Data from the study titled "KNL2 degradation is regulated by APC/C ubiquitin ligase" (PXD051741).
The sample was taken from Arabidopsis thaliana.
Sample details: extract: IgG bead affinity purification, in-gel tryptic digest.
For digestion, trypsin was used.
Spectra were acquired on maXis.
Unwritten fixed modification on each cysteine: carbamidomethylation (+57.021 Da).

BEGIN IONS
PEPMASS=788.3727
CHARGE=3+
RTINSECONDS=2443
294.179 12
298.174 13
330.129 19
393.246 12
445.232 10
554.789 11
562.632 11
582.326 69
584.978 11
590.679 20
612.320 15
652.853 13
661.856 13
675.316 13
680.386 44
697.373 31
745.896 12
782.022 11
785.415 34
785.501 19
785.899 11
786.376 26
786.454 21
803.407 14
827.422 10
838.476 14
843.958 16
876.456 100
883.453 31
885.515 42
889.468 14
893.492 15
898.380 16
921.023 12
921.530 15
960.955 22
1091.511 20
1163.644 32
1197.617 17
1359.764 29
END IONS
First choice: DDVLGEEGKTDIDSPDTTNTIK, low
Fragment assignments: 330.129 is b_3; 445.232 is y_8^2; 803.407 is y_15^2; 889.468 is y_8; 960.955 is y_18^2; 1091.511 is y_10